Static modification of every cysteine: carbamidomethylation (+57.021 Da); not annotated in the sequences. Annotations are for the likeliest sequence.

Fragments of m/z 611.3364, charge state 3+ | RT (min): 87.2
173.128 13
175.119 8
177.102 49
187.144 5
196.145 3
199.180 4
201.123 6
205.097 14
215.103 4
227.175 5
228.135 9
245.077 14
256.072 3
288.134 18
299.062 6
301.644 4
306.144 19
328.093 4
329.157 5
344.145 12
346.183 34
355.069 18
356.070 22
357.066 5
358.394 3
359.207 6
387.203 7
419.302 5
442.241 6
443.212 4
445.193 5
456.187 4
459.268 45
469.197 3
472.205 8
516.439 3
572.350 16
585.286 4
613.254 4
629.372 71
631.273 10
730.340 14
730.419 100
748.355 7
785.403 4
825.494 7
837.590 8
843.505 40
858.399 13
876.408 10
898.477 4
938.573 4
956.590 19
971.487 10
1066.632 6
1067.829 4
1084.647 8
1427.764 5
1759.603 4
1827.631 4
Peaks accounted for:
173.128	internal TV-CO
175.119	y1
177.102	a2
199.180	internal IL-CO
201.123	internal TV
205.097	b2
215.103	internal VD
227.175	internal IL
228.135	internal VQ
245.077	internal DE
288.134	b3-H2O
306.144	b3
329.157	y3-NH3
344.145	internal VDE
346.183	y3
387.203	b4-H2O
442.241	y4-NH3
443.212	internal VDEV
445.193	internal TVDE
459.268	y4
472.205	internal DEVQ
572.350	y5
629.372	y6
631.273	b6-H2O
730.340	b7-H2O
730.419	y7
748.355	b7
825.494	y8-H2O
843.505	y8
858.399	b8-H2O
876.408	b8
938.573	y9-H2O
956.590	y9
971.487	b9-H2O
1066.632	y10-H2O
1084.647	y10
Putative peptide: GFTVDEVQILTGIIGNR (almost certain, 99%)
Modifications: none
Elemental formula: C81H134N22O26
Precursor mass error: +1.9 ppm
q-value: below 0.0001
Precursor neutral mass: 1830.987 Da
Stretches of unproven order: G1-F2, V4-V7, G15-N16

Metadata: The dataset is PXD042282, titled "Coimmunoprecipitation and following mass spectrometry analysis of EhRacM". The sample is from Entamoeba histolytica HM-1:IMSS. Experimental condition: strain: HM-1:IMSS; material: trophozoites; genotype: HA-EhRacM overexpression; treatment: DSP crosslinking; medium: BIS medium; extract: anti-HA co-immunoprecipitation eluate. Digestion enzyme: trypsin. Instrument of acquisition: Orbitrap Fusion Lumos.